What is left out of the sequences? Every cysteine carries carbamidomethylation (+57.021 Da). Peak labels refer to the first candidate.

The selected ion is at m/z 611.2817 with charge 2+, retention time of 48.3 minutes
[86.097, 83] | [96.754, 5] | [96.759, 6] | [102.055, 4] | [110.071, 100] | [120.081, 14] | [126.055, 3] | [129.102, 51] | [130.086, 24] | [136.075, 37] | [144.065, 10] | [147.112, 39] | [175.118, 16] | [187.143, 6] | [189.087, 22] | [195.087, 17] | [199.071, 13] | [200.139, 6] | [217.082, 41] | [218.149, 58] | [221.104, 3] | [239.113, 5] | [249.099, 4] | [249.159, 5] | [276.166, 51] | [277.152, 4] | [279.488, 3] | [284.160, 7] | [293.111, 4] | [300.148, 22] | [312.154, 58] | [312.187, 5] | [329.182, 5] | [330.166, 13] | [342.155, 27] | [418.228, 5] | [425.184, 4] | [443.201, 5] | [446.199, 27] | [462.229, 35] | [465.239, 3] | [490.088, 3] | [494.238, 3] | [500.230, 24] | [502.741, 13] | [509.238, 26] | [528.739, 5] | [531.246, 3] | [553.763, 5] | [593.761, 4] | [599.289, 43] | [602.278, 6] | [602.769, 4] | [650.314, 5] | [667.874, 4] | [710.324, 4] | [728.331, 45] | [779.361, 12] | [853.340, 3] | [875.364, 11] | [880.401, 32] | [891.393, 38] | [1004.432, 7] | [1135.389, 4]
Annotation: 147.112 is y1, 218.149 is y2, 418.228 is y4, 650.314 is y6, 779.361 is y7, 880.401 is y8, 509.238 is y9++, 342.155 is b3, 443.201 is b4, 875.364 is b8, 129.102 is y1-H2O, 130.086 is y1-NH3, 200.139 is y2-H2O, 329.182 is y3-H2O, 330.166 is y3-NH3, 500.230 is y9-H2O++, 528.739 is y10-H2O++, 602.278 is precursor-H2O++, 602.769 is precursor-NH3++, 102.055 is imm. E, 110.071 is imm. H, 120.081 is imm. F
ID: FGHTETMAEAK, 99%
PTMs: none | Molecular formula: C52H80N14O18S | Theoretical neutral mass: 1220.5496 Da | Precursor mass error: -0.6 ppm | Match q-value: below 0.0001 | Protein match: Aminopeptidase (TRIADDRAFT_22803, B3RRX5) | Position in protein: 679-689 | Measured neutral mass: 1220.549 Da | Stretches of unproven order: F1-G2, T6-M7
Likely also present: DTLYEHGETR, 2+, precursor 610.78. Ions: 175.118 is y1, 217.082 is b2, 276.166 is y2, 462.229 is y4, 599.289 is y5, 728.331 is y6, 891.393 is y7

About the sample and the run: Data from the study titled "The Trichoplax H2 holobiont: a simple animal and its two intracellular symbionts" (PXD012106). The sample analysed here came from Trichoplax sp. H2. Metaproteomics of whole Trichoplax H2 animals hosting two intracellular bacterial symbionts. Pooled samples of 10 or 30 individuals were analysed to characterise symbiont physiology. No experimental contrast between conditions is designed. The sample: material: whole animals. Enzyme used for proteolysis: trypsin. Acquisition details: instrument Q Exactive, fragmentation HCD.